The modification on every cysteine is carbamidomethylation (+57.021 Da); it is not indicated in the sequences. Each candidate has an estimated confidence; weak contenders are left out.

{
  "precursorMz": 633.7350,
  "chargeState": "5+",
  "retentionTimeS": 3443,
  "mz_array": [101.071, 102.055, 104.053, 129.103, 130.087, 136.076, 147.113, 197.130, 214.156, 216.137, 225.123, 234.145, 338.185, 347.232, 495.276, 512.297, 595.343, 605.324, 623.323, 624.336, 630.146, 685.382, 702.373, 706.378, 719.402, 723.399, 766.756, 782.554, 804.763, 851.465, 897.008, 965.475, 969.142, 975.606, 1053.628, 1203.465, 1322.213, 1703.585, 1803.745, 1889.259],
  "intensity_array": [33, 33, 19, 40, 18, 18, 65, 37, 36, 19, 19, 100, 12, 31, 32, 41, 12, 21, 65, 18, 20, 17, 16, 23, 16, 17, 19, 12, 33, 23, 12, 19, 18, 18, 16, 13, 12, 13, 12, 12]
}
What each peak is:
234.145,y2
623.323,b5-NH3
147.113,y1
512.297,b4
129.103,y1-H2O
214.156,a2
102.055,imm. E
101.071,a1
495.276,b4-NH3
347.232,y3
706.378,y12²⁺
605.324,y5
630.146,precursor-H2O⁵⁺
216.137,y2-H2O
104.053,imm. M
225.123,b2-NH3
130.087,y1-NH3
136.076,imm. Y
338.185,b3-H2O
Candidates:
- QLNRQLDMILDEQRRYVSSLTEEISK (prob. 60%)
- other (prob. 40%)

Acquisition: The sample comes from Homo sapiens. Proteins were subjected to digestion with trypsin. Precursors were fragmented using HCD.